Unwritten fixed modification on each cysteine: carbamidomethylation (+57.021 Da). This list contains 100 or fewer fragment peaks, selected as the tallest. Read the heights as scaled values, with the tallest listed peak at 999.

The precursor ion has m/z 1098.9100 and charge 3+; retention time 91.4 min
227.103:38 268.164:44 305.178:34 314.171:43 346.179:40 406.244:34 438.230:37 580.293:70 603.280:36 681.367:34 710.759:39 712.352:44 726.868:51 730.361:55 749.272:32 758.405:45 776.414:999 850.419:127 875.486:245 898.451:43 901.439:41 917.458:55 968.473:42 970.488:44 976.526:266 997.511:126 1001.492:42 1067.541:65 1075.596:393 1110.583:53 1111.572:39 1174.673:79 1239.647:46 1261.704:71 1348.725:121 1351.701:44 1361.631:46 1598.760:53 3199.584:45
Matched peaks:
- 776.414: y8
- 1075.596: y11
- 976.526: y10
- 875.486: y9
- 997.511: b10
- 1348.725: y14
- 1174.673: y12
- 1261.704: y13
- 917.458: b18^2+
- 730.361: b7
- 1110.583: b11
- 726.868: b15-H2O^2+
- 1239.647: b12
- 758.405: y8-H2O
- 268.164: int(PAV)
- 712.352: b7-H2O
- 898.451: b9
- 346.179: int(TFP)
- 305.178: y3
Candidates:
1) TSGVHTFPAVLQ(+0.98)SSGLYSLSSVVTVPSSSLGTK (highly likely)
Modifications: deamidation on Q12
Chemical formula: C146H236N36O50
Monoisotopic mass: 3293.7031 Da
Mass error: +1.5 ppm
Explained intensity: 75%
Backbone bonds with an ion: 14 of 32
Organism: Homo sapiens
Observed mass: 3293.708 Da

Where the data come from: This sample is of Homo sapiens origin. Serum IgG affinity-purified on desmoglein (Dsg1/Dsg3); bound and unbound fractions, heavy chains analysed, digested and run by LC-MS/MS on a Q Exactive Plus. The sample: material: serum antibodies; extract: desmoglein affinity-purified (bound) fraction; method: LC-MS/MS, Q Exactive Plus. The spectra were recorded with HCD fragmentation.